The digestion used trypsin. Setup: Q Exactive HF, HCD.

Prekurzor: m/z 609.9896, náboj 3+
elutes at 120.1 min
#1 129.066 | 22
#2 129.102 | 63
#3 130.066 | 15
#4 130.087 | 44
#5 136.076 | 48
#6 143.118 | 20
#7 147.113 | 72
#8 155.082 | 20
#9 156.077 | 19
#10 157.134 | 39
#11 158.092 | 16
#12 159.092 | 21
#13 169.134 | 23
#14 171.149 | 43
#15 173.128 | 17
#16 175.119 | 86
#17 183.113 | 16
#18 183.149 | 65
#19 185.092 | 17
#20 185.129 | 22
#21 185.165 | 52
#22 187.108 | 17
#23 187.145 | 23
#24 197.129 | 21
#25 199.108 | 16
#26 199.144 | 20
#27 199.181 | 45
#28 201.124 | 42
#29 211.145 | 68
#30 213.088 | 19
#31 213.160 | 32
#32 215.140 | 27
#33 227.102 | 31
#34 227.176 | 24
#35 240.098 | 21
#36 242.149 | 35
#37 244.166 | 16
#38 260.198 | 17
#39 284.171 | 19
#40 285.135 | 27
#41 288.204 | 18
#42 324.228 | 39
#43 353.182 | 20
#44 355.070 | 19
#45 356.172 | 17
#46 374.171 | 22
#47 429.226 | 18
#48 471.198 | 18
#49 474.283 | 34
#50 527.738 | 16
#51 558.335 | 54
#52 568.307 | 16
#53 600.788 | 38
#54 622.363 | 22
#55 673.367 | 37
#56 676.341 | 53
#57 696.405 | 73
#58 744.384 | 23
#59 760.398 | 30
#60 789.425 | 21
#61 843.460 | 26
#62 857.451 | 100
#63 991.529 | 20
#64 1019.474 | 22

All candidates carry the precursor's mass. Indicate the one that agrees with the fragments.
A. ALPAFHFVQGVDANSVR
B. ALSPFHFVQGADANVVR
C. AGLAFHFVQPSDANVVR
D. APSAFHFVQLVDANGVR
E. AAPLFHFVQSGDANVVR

C fits best.

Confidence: 99%
Annotated peaks: 129.066: b2, 158.092: y1-NH3, 175.119: y1, 242.149: b3, 356.172: internal-AFH, 429.226: y8++, 558.335: y5, 673.367: y6, 676.341: y12-NH3++, 744.384: b7, 760.398: y7, 843.460: b8, 857.451: y8